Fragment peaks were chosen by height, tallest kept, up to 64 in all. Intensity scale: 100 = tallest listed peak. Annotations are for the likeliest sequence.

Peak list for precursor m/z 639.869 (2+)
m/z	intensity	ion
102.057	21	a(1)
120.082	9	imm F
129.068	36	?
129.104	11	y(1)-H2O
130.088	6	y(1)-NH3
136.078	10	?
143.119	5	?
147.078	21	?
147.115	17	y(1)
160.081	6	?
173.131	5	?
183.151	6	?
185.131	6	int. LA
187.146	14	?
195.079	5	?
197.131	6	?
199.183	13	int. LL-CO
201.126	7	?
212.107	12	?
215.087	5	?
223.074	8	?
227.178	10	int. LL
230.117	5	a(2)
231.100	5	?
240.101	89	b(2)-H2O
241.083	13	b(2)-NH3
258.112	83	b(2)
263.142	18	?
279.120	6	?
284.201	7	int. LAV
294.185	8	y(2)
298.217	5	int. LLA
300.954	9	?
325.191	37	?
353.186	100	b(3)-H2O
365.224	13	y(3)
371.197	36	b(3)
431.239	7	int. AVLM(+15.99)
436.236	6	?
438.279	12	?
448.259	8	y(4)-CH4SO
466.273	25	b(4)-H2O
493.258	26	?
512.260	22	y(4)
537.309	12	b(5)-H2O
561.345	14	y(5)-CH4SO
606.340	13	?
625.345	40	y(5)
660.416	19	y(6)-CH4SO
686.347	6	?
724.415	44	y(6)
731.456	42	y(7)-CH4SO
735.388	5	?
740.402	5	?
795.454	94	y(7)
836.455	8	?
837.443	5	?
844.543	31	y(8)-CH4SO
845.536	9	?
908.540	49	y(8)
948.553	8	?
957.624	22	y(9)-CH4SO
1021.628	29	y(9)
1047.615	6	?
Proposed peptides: {"EQLLAVLM(+15.99)AFK": 0.99}
Chemical formula: C59H99N13O16S; Intensity explained: 73%; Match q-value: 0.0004; Precursor neutral mass: 1277.723 Da; Order not fixed by the main ion series: E1-Q2

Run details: Conditions of this sample: material: bacterial cells; medium: meat simulation medium; time: exponential growth phase. The protein sample was treated with trypsin for digestion. Acquired on Q Exactive HF-X with HCD.